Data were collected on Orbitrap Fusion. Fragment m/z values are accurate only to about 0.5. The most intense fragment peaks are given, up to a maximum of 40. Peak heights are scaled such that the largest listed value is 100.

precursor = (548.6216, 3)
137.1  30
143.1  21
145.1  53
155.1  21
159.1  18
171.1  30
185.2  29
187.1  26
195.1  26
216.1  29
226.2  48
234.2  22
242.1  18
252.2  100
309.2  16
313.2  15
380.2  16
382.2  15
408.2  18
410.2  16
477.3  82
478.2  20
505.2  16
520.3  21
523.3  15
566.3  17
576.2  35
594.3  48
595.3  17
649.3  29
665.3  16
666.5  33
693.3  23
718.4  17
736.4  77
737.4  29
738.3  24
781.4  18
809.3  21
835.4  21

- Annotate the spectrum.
  137.1 y1-18
145.1 b2
155.1 y1
216.1 b3
234.2 y2-18
252.2 y2
313.2 b4
380.2 y3
382.2 a5
410.2 b5
477.3 y4
478.2 y4 isotope
566.3 a7
576.2 b7-18
594.3 b7
595.3 b7 isotope
649.3 y6
666.5 y14^2
718.4 y7-18
736.4 y7
737.4 y7 isotope
809.3 b10
835.4 y8

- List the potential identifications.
  SGAPPPSGSAVSTAPQPK[+8.0142]
Conf.: very high, 99%
Could also be: -

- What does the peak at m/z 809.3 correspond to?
  The signal at m/z 809.3 corresponds to b10, namely the first 10 residues (SGAPPPSGSA), charge 1+.

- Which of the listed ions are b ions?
  b2, b3, b4, b5, b7 and b10.

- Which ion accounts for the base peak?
  The annotation at m/z 252.2 is y2, which stands for the last 2 residues (PK), charge 1+.